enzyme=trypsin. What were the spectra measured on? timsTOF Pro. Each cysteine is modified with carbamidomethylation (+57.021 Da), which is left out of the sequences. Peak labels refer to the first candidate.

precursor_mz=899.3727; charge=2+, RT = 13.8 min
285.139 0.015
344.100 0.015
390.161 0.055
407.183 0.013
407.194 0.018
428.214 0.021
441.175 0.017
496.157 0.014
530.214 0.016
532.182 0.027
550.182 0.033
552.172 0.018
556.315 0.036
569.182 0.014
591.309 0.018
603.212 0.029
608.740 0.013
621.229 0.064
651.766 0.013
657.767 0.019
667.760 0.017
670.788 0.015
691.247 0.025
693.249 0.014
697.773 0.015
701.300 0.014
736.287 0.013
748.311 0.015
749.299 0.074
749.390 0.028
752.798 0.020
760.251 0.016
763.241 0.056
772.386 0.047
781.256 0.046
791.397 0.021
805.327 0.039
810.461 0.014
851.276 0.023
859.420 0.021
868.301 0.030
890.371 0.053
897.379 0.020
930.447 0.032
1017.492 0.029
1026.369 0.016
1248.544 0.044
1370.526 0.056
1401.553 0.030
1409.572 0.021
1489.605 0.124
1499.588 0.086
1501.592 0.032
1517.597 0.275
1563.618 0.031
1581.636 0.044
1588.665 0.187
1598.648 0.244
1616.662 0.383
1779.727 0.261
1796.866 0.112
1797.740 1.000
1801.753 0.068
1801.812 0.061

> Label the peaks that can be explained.
y_3 +FVY: 428.214
y_4 +K: 556.315
y_6 +TD: 772.386
y_7 +S: 859.420
y_8 +A: 930.447
y_9 +S: 1017.492
y_11 +AC: 1248.544
y_13^2 +SC: 748.311
y_14^2 +N: 805.327
b_4: 390.161
b_6 +CA: 621.229
b_7 +C: 781.256
b_8 +S: 868.301
b_10 +AS: 1026.369
b_13 +TDK: 1370.526
b_14 +F: 1517.597
b_15 +V: 1616.662
b_5-18: 532.182
b_6-18: 603.212
b_7-18: 763.241
b_8-17: 851.276
b_14-18: 1499.588
b_15-18: 1598.648
a_14: 1489.605
a_15: 1588.665
parent-18^2: 890.371
parent: 1797.740

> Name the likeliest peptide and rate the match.
STNSCACSASTDKFVY, firm, 99%